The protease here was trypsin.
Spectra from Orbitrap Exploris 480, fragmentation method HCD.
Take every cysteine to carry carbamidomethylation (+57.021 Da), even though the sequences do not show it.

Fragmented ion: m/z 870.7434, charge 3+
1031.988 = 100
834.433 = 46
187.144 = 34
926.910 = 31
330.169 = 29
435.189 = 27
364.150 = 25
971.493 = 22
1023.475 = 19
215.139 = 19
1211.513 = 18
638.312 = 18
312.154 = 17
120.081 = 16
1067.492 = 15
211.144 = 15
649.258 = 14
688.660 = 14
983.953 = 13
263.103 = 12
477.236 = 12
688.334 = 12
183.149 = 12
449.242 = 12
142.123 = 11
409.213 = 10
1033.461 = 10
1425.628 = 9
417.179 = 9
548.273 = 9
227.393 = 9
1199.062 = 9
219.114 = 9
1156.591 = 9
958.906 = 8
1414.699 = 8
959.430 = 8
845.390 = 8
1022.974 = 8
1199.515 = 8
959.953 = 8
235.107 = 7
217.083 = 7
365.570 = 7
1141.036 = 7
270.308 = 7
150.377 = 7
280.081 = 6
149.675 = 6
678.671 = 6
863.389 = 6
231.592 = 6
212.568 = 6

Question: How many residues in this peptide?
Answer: It has 22 residues.

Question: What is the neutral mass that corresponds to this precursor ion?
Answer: It comes to 2609.208 Da, via (m/z − 1.00728) × 3.

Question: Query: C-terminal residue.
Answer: Lysine, written K.

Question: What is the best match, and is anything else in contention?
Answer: ITDFAPLYCDEEGKHPVTQFDK (99%)

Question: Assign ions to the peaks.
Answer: F immonium at 120.081; PL-CO internal at 183.149; a2 at 187.144; PL internal at 211.144; b2 at 215.139; TD internal at 217.083; FA internal at 219.114; DF-CO internal at 235.107; DF internal at 263.103; b3-H2O at 312.154; b3 at 330.169; TDF internal at 364.150; y3 at 409.213; TDFA internal at 435.189; a4 at 449.242; b4 at 477.236; b5 at 548.273; y5 at 638.312; PVTQFD internal at 688.334; y7 at 834.433; y14²⁺ at 845.390; y15²⁺ at 926.910; y8 at 971.493; y17-H2O²⁺ at 1022.974; y17-NH3²⁺ at 1023.475; y17²⁺ at 1031.988; y18²⁺ at 1067.492; y19²⁺ at 1141.036; y10 at 1156.591; y12 at 1414.699